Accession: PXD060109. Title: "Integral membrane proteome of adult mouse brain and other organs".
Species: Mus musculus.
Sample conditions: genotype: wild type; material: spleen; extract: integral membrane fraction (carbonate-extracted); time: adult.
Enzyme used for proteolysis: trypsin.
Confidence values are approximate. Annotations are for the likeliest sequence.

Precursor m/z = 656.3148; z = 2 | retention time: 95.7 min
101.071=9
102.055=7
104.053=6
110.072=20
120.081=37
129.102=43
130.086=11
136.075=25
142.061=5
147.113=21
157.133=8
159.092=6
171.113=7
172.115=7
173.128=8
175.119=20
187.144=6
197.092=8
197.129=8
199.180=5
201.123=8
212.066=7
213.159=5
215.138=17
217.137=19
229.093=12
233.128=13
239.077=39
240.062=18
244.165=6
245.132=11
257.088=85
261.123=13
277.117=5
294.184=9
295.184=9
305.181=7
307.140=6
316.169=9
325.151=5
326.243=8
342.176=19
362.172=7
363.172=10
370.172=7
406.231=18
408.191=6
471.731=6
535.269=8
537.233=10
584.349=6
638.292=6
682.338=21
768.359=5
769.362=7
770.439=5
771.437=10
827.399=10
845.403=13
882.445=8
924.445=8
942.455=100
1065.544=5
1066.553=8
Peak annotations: y1 +K (147.113) | y3 +SA (305.181) | y4 +T (406.231) | y5 +E (535.269) | y6 +F (682.338) | y7 +Y (845.403) | y8 +P (942.455) | y8++ (471.731) | b2 +[Formyl]-NN (257.088) | b3 +I (370.172) | y1-H2O (129.102) | y1-NH3 (130.086) | y2-NH3 (201.123) | y7-H2O (827.399) | y8-H2O (924.445) | b2-H2O (239.077) | b2-NH3 (240.062) | a2 (229.093) | a3 (342.176) | int(PY-CO) (233.128) | int(PY) (261.123) | int(FE) (277.117) | int(PYF) (408.191) | int(PYFE) (537.233) | E immonium (102.055) | F immonium (120.081) | Y immonium (136.075)
Candidates: {"[Formyl]-NNIPYFETSAK": "likely, 80%"}
Observed mass: 1310.615 Da